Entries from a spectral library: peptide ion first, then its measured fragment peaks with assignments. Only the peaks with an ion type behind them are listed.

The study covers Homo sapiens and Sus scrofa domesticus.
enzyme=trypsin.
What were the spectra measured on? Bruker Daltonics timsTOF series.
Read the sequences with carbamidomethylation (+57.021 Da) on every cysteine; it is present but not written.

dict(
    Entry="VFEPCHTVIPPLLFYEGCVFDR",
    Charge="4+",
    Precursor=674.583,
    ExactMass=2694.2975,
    mz=np.array([308.199,421.279,437.220,485.735,536.280,581.790,590.797,639.322,696.319,752.407,753.333,806.894,871.381,882.383,883.385,1045.441,1083.525,1192.504,1390.729]),
    abundance=np.array([63,46,16,15,75,17,42,21,25,30,100,27,19,38,41,20,31,36,17]),
    assignment=["int. IPP","int. IPPL","y3","b8^2","y4","b10-18^2","b10^2","b11^2","y5","b13^2","y6","y13^2","b7","y7","y7 isotope","y8","b9","y9","b12"]
)
Certainty: secure, 99%

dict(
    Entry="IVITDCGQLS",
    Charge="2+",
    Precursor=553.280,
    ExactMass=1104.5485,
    mz=np.array([326.242,427.292,542.313,547.215,662.246,702.352,741.367,875.401,887.427]),
    abundance=np.array([22,50,42,29,36,33,21,25,100]),
    assignment=["b3","b4","b5","y5-17","y6-17","b6","b7-18","y8-18","b8"]
)
Certainty: secure, 98%

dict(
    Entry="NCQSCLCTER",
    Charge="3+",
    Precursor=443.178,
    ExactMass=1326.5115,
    mz=np.array([275.079,289.097,304.159,387.200,403.139,405.212,472.160,490.169,536.161,547.232,548.210,565.238,632.183,650.198,678.323]),
    abundance=np.array([19,11,4,18,15,38,23,16,3,6,4,100,12,13,48]),
    assignment=["b2","int. CQ","y2","y3-18","b3","y3","b4-18","b4","int. CQSC","y4-18","y4-17","y4","b5-18","b5","y5"]
)
Certainty: secure, 99%

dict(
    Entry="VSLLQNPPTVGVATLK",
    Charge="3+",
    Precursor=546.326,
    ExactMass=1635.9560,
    mz=np.array([300.191,361.241,395.227,413.278,432.285,443.273,491.799,513.305,523.322,539.822,540.315,541.330,588.375,655.379,687.445,770.482,788.488,885.545,982.592]),
    abundance=np.array([16,13,17,13,35,20,78,14,32,17,36,19,100,36,67,17,39,67,57]),
    assignment=["b3","y3","int. PPTV","b4","y4","y9^2","y10^2","y15^3","b5-18","y11-18^2","parent-18^3","b5","y6","b6","y7","y8-18","y8","y9","y10"]
)
Certainty: secure, 99%

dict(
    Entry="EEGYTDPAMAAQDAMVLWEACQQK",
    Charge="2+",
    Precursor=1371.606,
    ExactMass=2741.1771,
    mz=np.array([563.267,634.297,695.258,763.337,845.330,863.351,949.410,994.380,1015.951,1024.467,1062.500,1072.971,1136.471,1161.573,1234.045,1292.609,1363.662]),
    abundance=np.array([10,53,19,100,9,11,32,13,17,31,36,19,13,20,13,10,14]),
    assignment=["y4","y5","b6","y6","b8-18","b8","y7","b9","y18-17^2","y18^2","y8","y19-18^2","b11","y9","y22-17^2","y10","y11"]
)
Certainty: secure, 99%